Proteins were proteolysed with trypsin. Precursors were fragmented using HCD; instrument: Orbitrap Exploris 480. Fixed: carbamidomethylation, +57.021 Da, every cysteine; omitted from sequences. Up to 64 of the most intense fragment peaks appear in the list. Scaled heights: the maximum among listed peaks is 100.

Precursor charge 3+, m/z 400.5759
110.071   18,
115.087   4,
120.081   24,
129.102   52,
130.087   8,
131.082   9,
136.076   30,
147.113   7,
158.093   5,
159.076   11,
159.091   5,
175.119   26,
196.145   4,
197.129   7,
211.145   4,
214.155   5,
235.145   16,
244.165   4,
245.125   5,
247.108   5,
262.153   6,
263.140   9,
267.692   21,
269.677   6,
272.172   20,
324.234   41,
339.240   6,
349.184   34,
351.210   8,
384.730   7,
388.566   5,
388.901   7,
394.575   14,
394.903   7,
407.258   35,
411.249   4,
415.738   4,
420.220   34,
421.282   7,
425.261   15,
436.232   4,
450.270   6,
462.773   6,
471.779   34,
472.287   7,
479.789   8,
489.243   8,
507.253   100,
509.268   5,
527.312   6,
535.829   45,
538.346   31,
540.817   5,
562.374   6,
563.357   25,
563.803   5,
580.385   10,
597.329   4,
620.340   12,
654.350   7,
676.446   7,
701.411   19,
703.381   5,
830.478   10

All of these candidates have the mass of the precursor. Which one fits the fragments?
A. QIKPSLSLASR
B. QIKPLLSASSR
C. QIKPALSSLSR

B. b and y ions matched: 5 for A, 10 for B and 5 for C.

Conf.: almost certain
Annotation:
mz,ion
175.119,y1+
262.153,y2+
349.184,y3+
420.220,y4+
507.253,y5+
620.340,y6+
830.478,y8+
415.738,y8++
479.789,y9++
580.385,b5+
158.093,y1-NH3+
245.125,y2-NH3+
489.243,y5-H2O+
450.270,b4-NH3+
562.374,b5-H2O+
563.357,b5-NH3+
676.446,b6-NH3+
214.155,a2+
394.575,prec-H2O+++
394.903,prec-NH3+++
339.240,internal IKP